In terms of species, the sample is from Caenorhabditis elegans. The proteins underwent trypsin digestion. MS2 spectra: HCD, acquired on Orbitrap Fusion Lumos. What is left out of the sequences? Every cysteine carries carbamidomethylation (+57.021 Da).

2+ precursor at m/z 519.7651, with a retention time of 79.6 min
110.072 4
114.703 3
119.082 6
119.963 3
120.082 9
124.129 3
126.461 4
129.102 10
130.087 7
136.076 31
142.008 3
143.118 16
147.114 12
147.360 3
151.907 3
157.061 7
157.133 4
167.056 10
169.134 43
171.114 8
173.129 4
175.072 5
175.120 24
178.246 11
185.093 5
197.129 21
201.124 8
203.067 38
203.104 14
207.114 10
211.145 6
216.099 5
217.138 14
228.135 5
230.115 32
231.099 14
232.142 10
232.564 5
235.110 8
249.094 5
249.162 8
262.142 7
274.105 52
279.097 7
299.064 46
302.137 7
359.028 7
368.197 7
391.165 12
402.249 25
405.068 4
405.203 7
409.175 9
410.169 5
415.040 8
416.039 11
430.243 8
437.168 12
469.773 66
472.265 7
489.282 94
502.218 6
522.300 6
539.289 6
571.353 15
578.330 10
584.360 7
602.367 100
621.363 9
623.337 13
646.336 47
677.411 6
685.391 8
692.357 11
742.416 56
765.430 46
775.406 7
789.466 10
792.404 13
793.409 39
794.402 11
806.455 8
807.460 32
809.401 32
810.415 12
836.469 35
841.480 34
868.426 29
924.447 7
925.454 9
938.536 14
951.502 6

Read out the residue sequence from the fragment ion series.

The neutral mass calculated from the precursor m/z 519.7651 and charge 2+ is 1037.516 Da.

Stepping through the y ions from the C-terminus, beginning from water plus a proton (19.018):
y1 175.120: +156.102 = R
y2 232.142: +57.022 = G
y4 402.249: +170.107 = possibly A + V, or G + L/I
y5 489.282: +87.033 = S
y6 602.367: +113.085 = L/I
y7 765.430: +163.063 = Y
y8 836.469: +71.039 = A
y9 951.502: +115.033 = D
From the end of the y ladder to the whole peptide (MH+): 87.02 = S

b ions: N-terminus first, starting mass one proton (1.007):
b2 203.067: +202.060 = possibly A + M, or D + S
b3 274.105: +71.038 = A
b4 437.168: +163.063 = Y

The steps fix SDAYLS<gap 170.107>GR, where a mass stands for residues that they leave open. Mass does not tell L from I, so L stands for either.

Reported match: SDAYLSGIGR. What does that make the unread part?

170.107: GI, 170.106 by calculation
Whole peptide: calculated 1037.514 Da, measured 1037.516.

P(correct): 99%
Peak annotations: y1 (175.120), y2 (232.142), y4 (402.249), y5 (489.282), y6 (602.367), y7 (765.430), y8 (836.469), y9 (951.502), b2 (203.067), b3 (274.105), b4 (437.168), y6-H2O (584.360), a2 (175.072), a4 (409.175), GIG internal (228.135), imm Y (136.076)
Apparently also in the isolation window: VPVGNPLVDK (2+), giving y1 (147.114), b2 (197.129), y2 (262.142), y5 (571.353), y6 (685.391), y7 (742.416), y8 (841.480), y9 (938.536)